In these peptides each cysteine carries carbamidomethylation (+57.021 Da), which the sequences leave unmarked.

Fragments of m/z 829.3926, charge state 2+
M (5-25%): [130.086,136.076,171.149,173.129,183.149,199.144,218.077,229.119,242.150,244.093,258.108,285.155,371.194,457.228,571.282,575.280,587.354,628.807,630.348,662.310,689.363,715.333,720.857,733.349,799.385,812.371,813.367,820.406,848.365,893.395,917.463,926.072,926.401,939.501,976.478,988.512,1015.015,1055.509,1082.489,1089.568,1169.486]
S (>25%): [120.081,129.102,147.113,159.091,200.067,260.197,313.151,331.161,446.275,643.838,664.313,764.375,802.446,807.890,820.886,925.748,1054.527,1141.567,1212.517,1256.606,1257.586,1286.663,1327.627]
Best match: (+43.01)-SSLADSDHLQDWLK
How sure: almost certain, 99%
Competing matches: none
PTMs: carbamylation on the N-terminus; Formula: C71H108N20O26; Calculated monoisotopic mass: 1656.7744 Da; Bonds covered: 12 of 13; Protein: Ubiquitin carboxyl-terminal hydrolase 34 (USP34, Q70CQ2); Protein's organism: Homo sapiens; Measured neutral mass: 1656.771 Da
Ions assigned: 147.113 [y1]; 820.886 [precursor-17^2]; 159.091 [imm W]; 1256.606 [y10]; 331.161 [b3]; 1327.627 [y11]; 129.102 [y1-18]; 313.151 [b3-18]; 1212.517 [b11]; 446.275 [y3]; 1141.567 [y9]; 764.375 [y13^2]; 664.313 [y11^2]; 1054.527 [y8]; 200.067 [b2-18]; 260.197 [y2]; 802.446 [y6]; 689.363 [y5]; 242.150 [int. LQ]; 720.857 [y12^2]; 130.086 [y1-17]; 218.077 [b2]; 939.501 [y7]; 244.093 [int. QD]; 628.807 [y10^2]; 571.282 [y9^2]

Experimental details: The sample analysed here came from Homo sapiens. The sample: strain: U2OS; treatment: hydroxyurea; time: 2 h; extract: His10-SUMO-2 conjugate purification (denaturing). The digestion used trypsin. Which fragmentation method? HCD.